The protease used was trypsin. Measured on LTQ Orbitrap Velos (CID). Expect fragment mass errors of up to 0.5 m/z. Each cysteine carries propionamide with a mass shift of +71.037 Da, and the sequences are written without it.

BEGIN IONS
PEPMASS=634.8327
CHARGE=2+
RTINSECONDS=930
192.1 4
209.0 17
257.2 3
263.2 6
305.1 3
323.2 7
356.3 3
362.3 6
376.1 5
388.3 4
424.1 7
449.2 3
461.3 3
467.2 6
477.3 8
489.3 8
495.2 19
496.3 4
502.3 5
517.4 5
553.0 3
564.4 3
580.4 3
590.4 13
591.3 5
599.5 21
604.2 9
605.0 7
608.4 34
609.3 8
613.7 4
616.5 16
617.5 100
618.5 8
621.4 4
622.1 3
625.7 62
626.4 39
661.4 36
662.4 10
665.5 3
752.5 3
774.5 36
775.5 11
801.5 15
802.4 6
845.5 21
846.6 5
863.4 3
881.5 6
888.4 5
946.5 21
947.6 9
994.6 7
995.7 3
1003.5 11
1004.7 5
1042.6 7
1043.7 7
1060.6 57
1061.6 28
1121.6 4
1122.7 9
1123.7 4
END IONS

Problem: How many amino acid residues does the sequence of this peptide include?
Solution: Peptide length = 12 residues.

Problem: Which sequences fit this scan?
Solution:
1) AHNTAIGSEIQK (confidence 0.99)

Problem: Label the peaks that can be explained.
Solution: 388.3 [y3]; 517.4 [y4]; 604.2 [y5]; 661.4 [y6]; 774.5 [y7]; 845.5 [y8]; 946.5 [y9]; 1060.6 [y10]; 599.5 [y11(2+)]; 209.0 [b2]; 323.2 [b3]; 424.1 [b4]; 495.2 [b5]; 608.4 [b6]; 665.5 [b7]; 752.5 [b8]; 881.5 [b9]; 994.6 [b10]; 1122.7 [b11]; 257.2 [y2-H2O]; 1042.6 [y10-H2O]; 305.1 [b3-H2O]; 477.3 [b5-H2O]; 863.4 [b9-H2O]; 467.2 [a5]; 580.4 [a6]; 590.4 [b6-H2O or y11-H2O(2+)]; 625.7 [parent-H2O(2+)]; 496.3 [b5 13C]; 609.3 [b6 13C]; 662.4 [y6 13C]; 775.5 [y7 13C]; 846.6 [y8 13C]; 947.6 [y9 13C]; 995.7 [b10 13C]; 1061.6 [y10 13C]; 1123.7 [b11 13C]

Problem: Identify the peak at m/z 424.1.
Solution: The ion observed at m/z 424.1 is b4. It represents the first 4 residues (AHNT), charge 1+.

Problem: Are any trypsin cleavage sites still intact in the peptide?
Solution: No missed sites.

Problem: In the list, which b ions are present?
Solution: b2, b3, b4, b5, b6, b7, b8, b9, b10 and b11.